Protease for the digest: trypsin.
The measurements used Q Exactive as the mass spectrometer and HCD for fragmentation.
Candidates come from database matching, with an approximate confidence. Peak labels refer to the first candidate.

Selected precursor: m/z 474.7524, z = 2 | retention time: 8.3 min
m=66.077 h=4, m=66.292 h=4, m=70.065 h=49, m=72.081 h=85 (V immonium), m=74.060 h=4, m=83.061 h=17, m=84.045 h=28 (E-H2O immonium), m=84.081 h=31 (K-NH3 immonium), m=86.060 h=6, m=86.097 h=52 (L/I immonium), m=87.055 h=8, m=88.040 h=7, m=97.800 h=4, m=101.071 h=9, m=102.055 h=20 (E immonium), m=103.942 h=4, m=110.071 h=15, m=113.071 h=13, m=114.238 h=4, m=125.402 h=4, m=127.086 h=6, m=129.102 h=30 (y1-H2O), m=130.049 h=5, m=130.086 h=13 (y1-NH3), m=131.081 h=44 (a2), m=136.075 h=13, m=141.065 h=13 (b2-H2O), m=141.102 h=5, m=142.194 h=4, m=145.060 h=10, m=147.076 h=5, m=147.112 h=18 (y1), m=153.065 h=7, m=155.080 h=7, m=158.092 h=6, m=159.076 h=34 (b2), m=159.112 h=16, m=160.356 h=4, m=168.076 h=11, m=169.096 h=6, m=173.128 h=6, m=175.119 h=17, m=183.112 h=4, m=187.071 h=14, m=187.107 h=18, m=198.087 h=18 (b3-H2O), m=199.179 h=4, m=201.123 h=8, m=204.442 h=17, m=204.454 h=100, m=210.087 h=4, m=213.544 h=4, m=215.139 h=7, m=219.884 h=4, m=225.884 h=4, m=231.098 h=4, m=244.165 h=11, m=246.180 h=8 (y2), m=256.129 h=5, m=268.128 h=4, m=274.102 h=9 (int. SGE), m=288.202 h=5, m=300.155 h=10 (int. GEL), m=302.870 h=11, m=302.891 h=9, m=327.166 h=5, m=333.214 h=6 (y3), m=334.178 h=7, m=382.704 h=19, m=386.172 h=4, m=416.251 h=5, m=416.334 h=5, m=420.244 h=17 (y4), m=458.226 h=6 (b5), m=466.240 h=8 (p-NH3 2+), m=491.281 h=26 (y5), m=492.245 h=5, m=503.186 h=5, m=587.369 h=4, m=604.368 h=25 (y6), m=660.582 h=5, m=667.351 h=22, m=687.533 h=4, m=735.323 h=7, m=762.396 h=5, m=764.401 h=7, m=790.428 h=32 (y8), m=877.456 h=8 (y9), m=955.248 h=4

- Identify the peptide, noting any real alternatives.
  1) ASGELASSVK: near certain, 99%